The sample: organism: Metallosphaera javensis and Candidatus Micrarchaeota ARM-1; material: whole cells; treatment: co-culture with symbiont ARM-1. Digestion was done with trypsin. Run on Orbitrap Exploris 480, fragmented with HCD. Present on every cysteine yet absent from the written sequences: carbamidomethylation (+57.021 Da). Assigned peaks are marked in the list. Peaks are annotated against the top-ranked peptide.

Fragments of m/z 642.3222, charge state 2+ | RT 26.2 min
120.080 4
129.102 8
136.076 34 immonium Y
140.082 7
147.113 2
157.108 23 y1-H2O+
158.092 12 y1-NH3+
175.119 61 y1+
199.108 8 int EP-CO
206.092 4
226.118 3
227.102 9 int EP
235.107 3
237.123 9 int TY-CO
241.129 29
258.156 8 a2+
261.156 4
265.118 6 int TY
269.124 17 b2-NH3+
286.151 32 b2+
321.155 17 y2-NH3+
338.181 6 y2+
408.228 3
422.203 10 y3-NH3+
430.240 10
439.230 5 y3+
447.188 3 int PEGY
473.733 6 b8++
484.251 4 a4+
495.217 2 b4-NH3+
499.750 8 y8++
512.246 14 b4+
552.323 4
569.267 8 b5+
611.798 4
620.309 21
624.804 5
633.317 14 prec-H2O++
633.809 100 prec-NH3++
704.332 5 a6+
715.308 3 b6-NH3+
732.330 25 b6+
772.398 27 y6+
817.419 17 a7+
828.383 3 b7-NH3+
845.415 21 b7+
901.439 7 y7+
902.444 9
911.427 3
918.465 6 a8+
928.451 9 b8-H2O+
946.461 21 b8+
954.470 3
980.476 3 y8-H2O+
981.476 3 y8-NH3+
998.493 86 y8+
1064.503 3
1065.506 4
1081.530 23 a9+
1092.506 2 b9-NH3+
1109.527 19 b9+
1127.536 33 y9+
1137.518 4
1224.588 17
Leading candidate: REPEGYITYR
ID confidence: 99%
Other candidates: none
Mods: none
Theoretical neutral mass: 1282.6306 Da
Error: -0.6 ppm
Matched intensity: 82%
Cleavages seen: 9 of 9
Precursor neutral mass: 1282.630 Da
Residues the ladder does not order: none